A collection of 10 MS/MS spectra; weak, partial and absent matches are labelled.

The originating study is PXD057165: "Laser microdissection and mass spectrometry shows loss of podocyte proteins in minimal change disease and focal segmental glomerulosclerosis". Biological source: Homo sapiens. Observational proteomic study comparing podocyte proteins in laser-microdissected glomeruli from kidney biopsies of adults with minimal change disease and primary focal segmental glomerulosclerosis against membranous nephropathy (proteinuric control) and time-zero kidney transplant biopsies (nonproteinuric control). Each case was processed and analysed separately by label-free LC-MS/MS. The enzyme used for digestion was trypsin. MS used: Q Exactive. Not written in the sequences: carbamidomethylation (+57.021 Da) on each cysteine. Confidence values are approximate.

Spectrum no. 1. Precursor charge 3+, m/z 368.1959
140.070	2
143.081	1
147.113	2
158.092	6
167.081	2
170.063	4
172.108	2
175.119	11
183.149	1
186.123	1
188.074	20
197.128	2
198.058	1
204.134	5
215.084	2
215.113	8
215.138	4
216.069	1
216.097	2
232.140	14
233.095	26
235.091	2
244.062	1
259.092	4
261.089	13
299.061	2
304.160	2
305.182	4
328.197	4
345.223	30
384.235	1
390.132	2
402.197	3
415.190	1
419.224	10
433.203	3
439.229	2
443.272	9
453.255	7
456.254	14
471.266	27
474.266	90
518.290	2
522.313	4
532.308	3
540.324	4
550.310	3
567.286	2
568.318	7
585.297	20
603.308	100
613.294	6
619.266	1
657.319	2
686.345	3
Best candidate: TSTIPEELGR, probability 0.90
Elemental formula: C46H79N13O18
Calculated mass: 1101.5666 Da
Mass error: -0.7 ppm
Explained intensity: 61%
Annotated peaks:
158.092 → y1-NH3
175.119 → y1
197.128 → TI-H2O internal
215.113 → y2-NH3
215.138 → TI internal
232.140 → y2
259.092 → EE internal
328.197 → y3-NH3
345.223 → y3
456.254 → y4-H2O
474.266 → y4
585.297 → y5-H2O
603.308 → y5

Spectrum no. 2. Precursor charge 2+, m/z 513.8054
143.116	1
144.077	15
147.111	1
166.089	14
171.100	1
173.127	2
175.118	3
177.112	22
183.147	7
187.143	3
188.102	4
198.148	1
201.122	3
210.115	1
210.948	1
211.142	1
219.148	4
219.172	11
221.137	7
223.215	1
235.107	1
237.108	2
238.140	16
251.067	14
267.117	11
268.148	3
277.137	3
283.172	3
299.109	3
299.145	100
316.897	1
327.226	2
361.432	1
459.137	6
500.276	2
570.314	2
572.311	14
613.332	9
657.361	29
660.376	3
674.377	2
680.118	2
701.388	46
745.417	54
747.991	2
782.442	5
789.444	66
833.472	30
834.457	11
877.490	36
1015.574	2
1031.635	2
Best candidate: none found

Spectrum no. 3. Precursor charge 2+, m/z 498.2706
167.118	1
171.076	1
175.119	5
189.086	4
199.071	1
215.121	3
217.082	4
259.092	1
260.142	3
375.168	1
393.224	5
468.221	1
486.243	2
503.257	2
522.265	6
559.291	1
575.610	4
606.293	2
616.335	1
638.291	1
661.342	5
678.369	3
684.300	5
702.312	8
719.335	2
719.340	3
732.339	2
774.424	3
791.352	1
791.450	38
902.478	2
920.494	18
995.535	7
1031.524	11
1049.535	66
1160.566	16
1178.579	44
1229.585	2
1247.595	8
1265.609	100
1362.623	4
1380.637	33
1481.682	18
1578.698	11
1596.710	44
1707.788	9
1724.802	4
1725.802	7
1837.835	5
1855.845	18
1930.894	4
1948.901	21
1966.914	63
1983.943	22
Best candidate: unknown

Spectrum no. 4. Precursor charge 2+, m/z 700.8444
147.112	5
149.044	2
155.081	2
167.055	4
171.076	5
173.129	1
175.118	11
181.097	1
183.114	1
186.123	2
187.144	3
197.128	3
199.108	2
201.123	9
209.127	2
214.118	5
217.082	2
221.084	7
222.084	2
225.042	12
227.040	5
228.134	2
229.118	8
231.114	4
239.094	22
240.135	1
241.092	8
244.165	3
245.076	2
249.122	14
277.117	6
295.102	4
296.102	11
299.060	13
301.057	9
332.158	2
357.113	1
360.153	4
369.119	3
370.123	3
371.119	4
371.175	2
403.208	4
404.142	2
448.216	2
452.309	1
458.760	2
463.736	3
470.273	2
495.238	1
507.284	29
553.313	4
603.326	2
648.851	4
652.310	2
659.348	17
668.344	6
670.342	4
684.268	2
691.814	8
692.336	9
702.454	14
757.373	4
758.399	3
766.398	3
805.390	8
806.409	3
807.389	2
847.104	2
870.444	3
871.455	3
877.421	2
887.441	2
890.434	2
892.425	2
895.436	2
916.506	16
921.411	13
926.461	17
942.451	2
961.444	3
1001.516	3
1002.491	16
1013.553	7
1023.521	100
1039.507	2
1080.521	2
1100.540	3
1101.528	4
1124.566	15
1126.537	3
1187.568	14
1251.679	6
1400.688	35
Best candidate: no reliable match

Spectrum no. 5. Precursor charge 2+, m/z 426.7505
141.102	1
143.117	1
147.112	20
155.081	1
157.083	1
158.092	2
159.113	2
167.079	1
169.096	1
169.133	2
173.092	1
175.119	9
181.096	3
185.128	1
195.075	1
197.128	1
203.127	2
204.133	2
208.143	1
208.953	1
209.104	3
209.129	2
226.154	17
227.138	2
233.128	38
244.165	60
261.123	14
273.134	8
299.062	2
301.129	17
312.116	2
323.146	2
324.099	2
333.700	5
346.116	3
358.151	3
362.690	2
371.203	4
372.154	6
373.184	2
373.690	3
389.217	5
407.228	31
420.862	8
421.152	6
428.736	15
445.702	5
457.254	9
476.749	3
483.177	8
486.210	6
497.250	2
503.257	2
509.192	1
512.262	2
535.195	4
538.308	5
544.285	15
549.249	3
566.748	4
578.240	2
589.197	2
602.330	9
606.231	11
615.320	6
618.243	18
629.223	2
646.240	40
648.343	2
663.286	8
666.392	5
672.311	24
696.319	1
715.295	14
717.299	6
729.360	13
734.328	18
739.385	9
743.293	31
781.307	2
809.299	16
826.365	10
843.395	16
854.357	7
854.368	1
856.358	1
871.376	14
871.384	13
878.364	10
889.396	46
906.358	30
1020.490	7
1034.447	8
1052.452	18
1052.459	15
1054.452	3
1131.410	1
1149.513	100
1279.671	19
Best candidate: unidentified

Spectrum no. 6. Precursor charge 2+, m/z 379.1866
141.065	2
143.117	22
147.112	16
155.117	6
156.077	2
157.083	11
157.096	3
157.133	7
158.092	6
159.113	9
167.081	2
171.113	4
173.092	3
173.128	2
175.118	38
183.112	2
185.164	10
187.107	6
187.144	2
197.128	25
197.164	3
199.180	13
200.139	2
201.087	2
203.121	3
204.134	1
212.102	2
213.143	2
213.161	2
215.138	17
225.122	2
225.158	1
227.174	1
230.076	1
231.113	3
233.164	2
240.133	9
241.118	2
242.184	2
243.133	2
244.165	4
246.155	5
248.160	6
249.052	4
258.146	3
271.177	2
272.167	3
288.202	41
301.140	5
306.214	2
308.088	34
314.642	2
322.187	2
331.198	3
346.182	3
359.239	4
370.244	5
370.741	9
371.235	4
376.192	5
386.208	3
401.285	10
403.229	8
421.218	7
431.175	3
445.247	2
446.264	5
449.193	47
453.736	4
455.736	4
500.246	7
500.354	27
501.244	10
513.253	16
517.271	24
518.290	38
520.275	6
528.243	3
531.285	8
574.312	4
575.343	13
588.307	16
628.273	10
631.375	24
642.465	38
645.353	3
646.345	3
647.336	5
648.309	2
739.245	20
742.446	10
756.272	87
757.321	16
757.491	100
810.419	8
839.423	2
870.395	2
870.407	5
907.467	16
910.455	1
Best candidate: no reliable match

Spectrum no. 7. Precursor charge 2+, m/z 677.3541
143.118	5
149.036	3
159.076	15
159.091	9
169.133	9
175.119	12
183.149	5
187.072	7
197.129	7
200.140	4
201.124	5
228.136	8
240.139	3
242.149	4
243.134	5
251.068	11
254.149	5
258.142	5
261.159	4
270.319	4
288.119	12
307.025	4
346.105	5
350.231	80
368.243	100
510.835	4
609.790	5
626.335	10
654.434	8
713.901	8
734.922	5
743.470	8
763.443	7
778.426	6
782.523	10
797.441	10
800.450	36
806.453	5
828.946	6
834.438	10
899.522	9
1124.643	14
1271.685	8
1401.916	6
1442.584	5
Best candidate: not identified

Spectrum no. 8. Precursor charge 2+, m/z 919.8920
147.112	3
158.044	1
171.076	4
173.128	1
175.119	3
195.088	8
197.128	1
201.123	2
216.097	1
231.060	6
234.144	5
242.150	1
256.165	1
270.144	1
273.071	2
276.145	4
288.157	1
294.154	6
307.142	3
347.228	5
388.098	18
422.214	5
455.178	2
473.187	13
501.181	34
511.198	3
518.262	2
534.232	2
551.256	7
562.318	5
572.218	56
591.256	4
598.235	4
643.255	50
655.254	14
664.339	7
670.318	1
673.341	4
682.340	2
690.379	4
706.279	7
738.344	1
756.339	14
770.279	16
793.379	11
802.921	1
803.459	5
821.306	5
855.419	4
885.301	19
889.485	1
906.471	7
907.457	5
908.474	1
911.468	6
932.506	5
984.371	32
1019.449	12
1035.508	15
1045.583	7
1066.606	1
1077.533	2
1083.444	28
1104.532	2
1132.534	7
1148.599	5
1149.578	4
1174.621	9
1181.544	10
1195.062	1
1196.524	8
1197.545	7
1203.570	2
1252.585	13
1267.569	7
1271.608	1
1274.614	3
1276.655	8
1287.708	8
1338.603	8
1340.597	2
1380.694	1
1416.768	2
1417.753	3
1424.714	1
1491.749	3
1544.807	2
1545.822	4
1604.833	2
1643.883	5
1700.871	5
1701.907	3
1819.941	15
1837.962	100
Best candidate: none found

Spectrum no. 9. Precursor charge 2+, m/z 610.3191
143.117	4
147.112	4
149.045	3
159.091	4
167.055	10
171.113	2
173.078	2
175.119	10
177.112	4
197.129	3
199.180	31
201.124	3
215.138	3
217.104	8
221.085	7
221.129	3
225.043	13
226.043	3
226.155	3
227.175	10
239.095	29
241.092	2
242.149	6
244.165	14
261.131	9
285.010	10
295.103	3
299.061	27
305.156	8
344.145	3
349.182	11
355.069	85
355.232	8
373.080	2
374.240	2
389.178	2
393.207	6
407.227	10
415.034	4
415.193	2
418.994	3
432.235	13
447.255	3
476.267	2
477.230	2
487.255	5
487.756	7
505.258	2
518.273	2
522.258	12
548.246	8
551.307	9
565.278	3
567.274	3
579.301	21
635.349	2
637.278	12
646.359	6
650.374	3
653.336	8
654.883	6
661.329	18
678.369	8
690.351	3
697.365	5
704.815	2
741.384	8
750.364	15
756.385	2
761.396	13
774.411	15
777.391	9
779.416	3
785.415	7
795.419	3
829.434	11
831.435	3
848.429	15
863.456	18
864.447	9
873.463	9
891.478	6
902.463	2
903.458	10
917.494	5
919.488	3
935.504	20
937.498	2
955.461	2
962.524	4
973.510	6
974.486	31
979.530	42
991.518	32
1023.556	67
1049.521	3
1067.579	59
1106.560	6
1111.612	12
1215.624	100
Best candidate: GLANPEPAPEPK, probability 0.35
Annotated peaks:
143.117 → a2
147.112 → y1
171.113 → b2
226.155 → y2-H2O
242.149 → b3
244.165 → y2
661.329 → b7-H2O
864.447 → y8
1049.521 → y10

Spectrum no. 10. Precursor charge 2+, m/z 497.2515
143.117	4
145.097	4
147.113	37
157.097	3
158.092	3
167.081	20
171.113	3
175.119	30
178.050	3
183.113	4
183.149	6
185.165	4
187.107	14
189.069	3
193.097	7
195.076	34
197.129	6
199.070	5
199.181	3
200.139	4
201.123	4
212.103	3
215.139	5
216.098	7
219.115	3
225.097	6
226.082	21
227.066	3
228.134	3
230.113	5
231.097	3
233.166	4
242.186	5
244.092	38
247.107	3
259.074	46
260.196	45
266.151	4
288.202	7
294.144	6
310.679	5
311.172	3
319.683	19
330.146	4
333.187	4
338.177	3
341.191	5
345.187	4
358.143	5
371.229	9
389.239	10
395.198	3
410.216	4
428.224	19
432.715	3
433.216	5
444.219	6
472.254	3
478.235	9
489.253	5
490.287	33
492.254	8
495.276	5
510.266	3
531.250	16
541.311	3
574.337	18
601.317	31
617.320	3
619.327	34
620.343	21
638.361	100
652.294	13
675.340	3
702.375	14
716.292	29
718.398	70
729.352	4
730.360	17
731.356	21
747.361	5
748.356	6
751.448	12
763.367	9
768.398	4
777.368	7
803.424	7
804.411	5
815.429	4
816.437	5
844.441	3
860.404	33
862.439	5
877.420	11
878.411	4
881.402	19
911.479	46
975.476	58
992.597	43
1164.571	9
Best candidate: QM(ox)VETELK, probability 0.98
Elemental formula: C41H72N10O16S
Calculated mass: 992.4848 Da
Mass error: +3.6 ppm
Explained intensity: 28%
Annotated peaks:
147.113 → y1
212.103 → b2-CH4SO
242.186 → y2-H2O
259.074 → b2-NH3
260.196 → y2
311.172 → b3-CH4SO
358.143 → b3-NH3
371.229 → y3-H2O
389.239 → y3
433.216 → y7 2+
490.287 → y4
601.317 → y5-H2O
619.327 → y5
716.292 → b6-H2O
718.398 → y6